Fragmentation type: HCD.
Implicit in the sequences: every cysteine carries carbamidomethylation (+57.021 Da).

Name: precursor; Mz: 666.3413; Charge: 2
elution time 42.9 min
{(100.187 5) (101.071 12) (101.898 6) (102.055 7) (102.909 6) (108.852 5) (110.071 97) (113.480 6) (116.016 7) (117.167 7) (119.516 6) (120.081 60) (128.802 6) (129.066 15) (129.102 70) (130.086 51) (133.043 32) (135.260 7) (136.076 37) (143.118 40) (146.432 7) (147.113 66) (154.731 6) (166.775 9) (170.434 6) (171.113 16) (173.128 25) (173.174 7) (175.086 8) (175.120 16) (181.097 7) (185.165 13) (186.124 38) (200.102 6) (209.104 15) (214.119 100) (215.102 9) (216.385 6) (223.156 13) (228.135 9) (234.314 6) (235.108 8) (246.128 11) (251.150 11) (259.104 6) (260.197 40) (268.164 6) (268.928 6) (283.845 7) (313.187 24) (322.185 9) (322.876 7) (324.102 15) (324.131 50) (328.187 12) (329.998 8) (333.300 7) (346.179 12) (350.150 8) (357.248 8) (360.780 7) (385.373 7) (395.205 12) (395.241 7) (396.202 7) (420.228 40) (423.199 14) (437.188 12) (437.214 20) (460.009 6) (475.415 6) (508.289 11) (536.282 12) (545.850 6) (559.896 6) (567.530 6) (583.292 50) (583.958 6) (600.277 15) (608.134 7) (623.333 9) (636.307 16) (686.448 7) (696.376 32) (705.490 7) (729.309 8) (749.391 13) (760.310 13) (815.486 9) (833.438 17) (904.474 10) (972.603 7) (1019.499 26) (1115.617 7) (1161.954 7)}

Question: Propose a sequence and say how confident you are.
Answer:
#1 [Carbamyl]-GLVDAHLYCLK: 99%

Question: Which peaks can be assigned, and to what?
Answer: 147.113 = y1 | 260.197 = y2 | 420.228 = y3 | 583.292 = y4 | 696.376 = y5 | 833.438 = y6 | 904.474 = y7 | 1019.499 = y8 | 214.119 = b2 | 313.187 = b3 | 636.307 = b6 | 749.391 = b7 | 129.102 = y1-H2O | 130.086 = y1-NH3 | 186.124 = a2 | 209.104 = internal AH | 215.102 = internal VD | 223.156 = internal HL-CO | 251.150 = internal HL | 322.185 = internal AHL | 324.102 = internal YC | 324.131 = internal DAH | 328.187 = internal LVD | 423.199 = internal VDAH | 437.188 = internal LYC | 437.214 = internal DAHL | 110.071 = imm H | 133.043 = imm C(cam) | 136.076 = imm Y

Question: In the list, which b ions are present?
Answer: b2, b3, b6 and b7.

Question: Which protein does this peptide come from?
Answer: Translation initiation factor eIF2B subunit gamma (EIF2B3, Q9NR50), residues 198 to 208.

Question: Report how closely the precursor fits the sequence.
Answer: Taking 666.3425 as the calculated m/z, the error equals -1.7 ppm.